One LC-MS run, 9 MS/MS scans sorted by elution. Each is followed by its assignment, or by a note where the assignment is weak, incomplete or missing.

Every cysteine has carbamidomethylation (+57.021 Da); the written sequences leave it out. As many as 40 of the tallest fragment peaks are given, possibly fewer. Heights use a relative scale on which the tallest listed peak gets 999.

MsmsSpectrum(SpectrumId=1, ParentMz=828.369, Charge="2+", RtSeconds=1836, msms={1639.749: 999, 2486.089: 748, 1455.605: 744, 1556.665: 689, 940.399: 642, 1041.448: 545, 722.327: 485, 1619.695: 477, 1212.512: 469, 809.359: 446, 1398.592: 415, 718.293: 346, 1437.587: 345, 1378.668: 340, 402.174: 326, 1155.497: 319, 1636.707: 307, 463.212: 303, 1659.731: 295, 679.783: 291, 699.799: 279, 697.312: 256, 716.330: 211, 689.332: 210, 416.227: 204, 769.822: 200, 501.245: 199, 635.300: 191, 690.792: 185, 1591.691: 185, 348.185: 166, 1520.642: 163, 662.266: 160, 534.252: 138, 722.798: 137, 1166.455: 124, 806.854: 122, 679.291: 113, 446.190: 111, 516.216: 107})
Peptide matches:
- VTGWGNTMSSTADSNK [secure, 99%]
Explained peaks:
* 348.185 = y3
* 402.174 = int. TGWG
* 446.190 = y4-NH3
* 463.212 = y4
* 501.245 = b5
* 534.252 = y5
* 635.300 = y6
* 690.792 = y13-H2O²⁺
* 699.799 = y13²⁺
* 716.330 = b7
* 722.327 = y7
* 769.822 = y15-H2O²⁺
* 809.359 = y8
* 940.399 = y9
* 1041.448 = y10
* 1155.497 = y11
* 1212.512 = y12
* 1398.592 = y13
* 1437.587 = y14-H2O
* 1455.605 = y14
* 1556.665 = y15

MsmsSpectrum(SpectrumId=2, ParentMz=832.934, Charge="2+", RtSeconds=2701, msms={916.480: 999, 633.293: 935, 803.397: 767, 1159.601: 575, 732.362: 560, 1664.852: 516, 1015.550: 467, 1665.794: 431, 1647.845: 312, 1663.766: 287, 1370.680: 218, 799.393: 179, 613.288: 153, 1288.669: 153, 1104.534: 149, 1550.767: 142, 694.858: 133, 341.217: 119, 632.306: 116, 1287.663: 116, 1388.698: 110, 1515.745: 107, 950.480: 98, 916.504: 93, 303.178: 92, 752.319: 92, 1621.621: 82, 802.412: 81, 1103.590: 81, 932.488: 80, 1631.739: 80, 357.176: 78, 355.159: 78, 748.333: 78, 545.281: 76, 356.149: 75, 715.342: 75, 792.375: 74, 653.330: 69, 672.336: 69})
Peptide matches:
- LYTQGSVLAVSDQQR [secure, 99%]
Explained peaks:
* 303.178 = y2
* 632.306 = b6-H2O
* 633.293 = y5
* 694.858 = y13²⁺
* 715.342 = y6-NH3
* 732.362 = y6
* 803.397 = y7
* 916.480 = y8
* 1015.550 = y9
* 1159.601 = y11
* 1287.663 = y12
* 1288.669 = y12 M+1
* 1388.698 = y13
* 1664.852 = precursor

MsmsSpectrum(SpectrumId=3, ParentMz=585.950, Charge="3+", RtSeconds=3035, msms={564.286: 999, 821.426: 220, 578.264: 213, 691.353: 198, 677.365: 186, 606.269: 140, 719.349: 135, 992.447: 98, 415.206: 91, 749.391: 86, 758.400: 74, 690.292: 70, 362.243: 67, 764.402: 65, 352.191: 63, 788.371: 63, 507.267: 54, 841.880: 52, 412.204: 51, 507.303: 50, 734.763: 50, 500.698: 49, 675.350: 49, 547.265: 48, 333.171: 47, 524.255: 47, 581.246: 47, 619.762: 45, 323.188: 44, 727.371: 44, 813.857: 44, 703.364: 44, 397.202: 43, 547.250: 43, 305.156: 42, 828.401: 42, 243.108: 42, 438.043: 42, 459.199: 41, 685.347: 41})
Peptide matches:
- FGTHYISEGSLGGQFR [probable, 90%]
Explained peaks:
* 243.108 = int. GGQ
* 305.156 = y2-NH3
* 459.199 = int. GTHY
* 507.267 = y4
* 547.265 = y5-NH3
* 564.286 = y5
* 606.269 = b5
* 677.365 = y6
* 691.353 = a6
* 719.349 = b6
* 764.402 = y7
* 788.371 = b7-H2O
* 821.426 = y8
* 992.447 = b9

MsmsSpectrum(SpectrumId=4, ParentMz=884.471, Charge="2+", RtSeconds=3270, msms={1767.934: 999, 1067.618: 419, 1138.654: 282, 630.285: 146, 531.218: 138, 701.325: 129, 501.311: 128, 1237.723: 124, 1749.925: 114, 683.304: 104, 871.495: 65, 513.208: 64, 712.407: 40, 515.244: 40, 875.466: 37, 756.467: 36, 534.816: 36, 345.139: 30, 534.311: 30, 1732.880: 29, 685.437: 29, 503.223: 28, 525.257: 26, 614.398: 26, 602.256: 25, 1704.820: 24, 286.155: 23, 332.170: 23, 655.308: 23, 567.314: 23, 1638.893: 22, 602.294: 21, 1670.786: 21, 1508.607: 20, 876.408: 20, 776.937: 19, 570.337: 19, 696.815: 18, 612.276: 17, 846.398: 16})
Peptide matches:
- ESQWVAPVDAALPTKR [secure, 99%]
Explained peaks:
* 286.155 = int. WV
* 345.139 = b3
* 501.311 = y4
* 503.223 = a4
* 513.208 = b4-H2O
* 531.218 = b4
* 534.311 = y10²⁺
* 534.816 = y10²⁺ M+1
* 567.314 = int. PVDAAL
* 602.294 = a5
* 612.276 = b5-H2O
* 614.398 = y5
* 630.285 = b5
* 683.304 = b6-H2O
* 685.437 = y6
* 701.325 = b6
* 712.407 = y13²⁺
* 756.467 = y7
* 871.495 = y8
* 875.466 = precursor-H2O²⁺
* 1067.618 = y10
* 1138.654 = y11
* 1237.723 = y12
* 1638.893 = y15
* 1767.934 = precursor

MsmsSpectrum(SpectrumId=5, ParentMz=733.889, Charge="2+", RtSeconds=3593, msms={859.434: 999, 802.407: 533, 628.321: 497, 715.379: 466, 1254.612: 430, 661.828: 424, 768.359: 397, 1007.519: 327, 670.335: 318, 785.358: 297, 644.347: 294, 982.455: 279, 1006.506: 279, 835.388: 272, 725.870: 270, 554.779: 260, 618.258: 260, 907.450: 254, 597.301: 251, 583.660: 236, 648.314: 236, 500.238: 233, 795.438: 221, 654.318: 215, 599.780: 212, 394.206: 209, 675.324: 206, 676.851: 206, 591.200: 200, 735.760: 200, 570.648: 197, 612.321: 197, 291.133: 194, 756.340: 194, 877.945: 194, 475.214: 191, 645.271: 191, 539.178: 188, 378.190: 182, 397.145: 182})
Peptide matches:
- LVFTFGSAQNQVR [secure, 99%]
Explained peaks:
* 644.347 = y5
* 715.379 = y6
* 802.407 = y7
* 859.434 = y8
* 1006.506 = y9
* 1254.612 = y11

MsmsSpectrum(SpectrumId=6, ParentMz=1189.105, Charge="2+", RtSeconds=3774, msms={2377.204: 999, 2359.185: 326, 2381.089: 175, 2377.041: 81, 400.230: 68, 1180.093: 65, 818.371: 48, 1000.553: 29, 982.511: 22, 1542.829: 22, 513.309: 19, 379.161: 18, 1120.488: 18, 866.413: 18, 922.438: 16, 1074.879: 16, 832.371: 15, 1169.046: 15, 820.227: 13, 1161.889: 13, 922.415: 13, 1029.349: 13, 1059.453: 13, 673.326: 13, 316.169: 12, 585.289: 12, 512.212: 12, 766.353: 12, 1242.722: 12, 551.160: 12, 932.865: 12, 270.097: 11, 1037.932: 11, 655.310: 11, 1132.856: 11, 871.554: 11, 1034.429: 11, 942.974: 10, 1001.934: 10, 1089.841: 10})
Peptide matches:
- QYSAASQVSSGAQLGASTGLLPQR [uncertain, 60%]
Explained peaks:
* 379.161 = b3
* 400.230 = y3
* 513.309 = y4
* 818.371 = b8-NH3
* 922.438 = b9
* 1120.488 = b12-NH3
* 1180.093 = precursor-H2O²⁺
* 1542.829 = y16
* 2377.204 = precursor

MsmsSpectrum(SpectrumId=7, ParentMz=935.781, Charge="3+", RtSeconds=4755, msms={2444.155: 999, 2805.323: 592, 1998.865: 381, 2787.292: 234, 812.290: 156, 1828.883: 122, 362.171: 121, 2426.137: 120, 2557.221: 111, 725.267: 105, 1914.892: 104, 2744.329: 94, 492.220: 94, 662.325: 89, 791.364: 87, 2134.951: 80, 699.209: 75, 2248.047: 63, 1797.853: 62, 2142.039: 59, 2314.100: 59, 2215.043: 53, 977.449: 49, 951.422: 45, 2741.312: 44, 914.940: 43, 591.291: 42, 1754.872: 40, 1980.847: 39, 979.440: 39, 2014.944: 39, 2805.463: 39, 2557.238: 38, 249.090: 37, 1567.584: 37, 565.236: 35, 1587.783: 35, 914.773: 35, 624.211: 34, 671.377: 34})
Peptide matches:
- M(ox)TLPVIATHYLDNTNQWEAVGMER [probable, 90%]
Explained peaks:
* 249.090 = b2
* 362.171 = b3
* 492.220 = y4
* 591.291 = y5
* 662.325 = y6
* 671.377 = b6
* 791.364 = y7
* 914.940 = b16²⁺
* 977.449 = y8
* 1828.883 = b16
* 2014.944 = b17
* 2134.951 = y18
* 2215.043 = b19
* 2248.047 = y19
* 2314.100 = b20
* 2426.137 = y21-H2O
* 2444.155 = y21
* 2557.238 = y22
* 2805.323 = precursor

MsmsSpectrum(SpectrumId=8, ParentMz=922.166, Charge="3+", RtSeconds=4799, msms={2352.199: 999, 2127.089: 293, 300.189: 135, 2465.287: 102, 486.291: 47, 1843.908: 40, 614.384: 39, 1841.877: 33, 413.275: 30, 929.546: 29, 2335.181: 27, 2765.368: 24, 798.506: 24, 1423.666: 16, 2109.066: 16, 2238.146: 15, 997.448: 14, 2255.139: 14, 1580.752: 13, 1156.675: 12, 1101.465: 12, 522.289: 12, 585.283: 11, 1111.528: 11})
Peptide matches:
- SVLIPQPSLEDTEQANIMAIKPELK [probable, 90%]
Explained peaks:
* 300.189 = b3
* 413.275 = b4
* 486.291 = y4
* 614.384 = y5
* 798.506 = y7
* 929.546 = y8
* 1156.675 = y10
* 2109.066 = y19-H2O
* 2127.089 = y19
* 2255.139 = y20
* 2335.181 = y21-NH3
* 2352.199 = y21
* 2465.287 = y22

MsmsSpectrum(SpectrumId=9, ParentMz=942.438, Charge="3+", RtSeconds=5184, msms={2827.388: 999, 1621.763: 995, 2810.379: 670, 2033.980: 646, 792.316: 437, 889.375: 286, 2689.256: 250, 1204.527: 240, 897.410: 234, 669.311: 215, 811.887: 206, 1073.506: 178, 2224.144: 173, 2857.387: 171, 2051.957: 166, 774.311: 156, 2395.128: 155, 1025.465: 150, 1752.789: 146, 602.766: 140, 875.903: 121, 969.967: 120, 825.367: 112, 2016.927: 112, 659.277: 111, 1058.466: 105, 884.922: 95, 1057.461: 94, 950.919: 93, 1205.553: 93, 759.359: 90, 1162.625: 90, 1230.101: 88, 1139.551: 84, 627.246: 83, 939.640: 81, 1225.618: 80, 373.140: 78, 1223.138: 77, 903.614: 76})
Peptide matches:
- M(ox)GPEVDFPPAFPNTGNLQDICQFSK [probable, 90%]
Explained peaks:
* 627.246 = b6-H2O
* 669.311 = y5
* 774.311 = b7-H2O
* 792.316 = b7
* 875.903 = y15-H2O²⁺
* 884.922 = y15²⁺
* 889.375 = b8
* 897.410 = y7
* 1025.465 = y8
* 1057.461 = b10
* 1058.466 = b10 M+1
* 1204.527 = b11
* 1621.763 = y14
* 2016.927 = y18-NH3
* 2033.980 = y18
* 2395.128 = y21

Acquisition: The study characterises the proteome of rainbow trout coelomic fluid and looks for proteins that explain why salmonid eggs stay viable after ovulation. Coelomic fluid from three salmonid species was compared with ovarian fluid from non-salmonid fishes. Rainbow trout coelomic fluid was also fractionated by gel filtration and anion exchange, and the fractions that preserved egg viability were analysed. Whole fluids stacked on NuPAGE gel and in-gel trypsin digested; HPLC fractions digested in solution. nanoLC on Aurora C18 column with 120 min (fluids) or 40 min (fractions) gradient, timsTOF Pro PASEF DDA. Digestion protease: trypsin. Instrument of acquisition: timsTOF Pro.